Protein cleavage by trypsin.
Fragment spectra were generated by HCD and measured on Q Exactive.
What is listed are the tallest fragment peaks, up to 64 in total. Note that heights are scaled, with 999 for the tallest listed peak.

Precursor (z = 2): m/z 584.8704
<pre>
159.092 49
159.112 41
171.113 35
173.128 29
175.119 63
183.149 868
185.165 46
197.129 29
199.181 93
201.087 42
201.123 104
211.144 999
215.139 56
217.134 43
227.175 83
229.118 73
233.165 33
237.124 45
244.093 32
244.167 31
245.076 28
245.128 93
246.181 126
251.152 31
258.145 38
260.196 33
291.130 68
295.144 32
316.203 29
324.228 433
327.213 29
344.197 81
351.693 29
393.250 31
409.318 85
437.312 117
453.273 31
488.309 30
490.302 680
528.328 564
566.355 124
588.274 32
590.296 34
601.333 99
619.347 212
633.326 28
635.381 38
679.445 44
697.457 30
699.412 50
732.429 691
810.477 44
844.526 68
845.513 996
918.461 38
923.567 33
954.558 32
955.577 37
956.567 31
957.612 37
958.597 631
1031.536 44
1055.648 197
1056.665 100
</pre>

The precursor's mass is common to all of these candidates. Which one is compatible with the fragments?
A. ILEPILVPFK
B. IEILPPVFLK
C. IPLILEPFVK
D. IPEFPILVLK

Result: C, IPLILEPFVK.

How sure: very strong, 99%
Labelled peaks: 183.149 = a(2), 199.181 = internal LI-CO, 211.144 = b(2), 217.134 = internal PF-CO, 227.175 = internal LI, 245.128 = internal PF, 246.181 = y(2), 324.228 = b(3), 344.197 = internal PFV, 393.250 = y(3), 409.318 = a(4), 437.312 = b(4), 453.273 = internal ILEP, 490.302 = y(4), 528.328 = y(9) 2+, 566.355 = internal PLILE, 601.333 = y(5)-H2O, 619.347 = y(5), 679.445 = b(6), 732.429 = y(6), 845.513 = y(7), 923.567 = b(8), 958.597 = y(8), 1055.648 = y(9)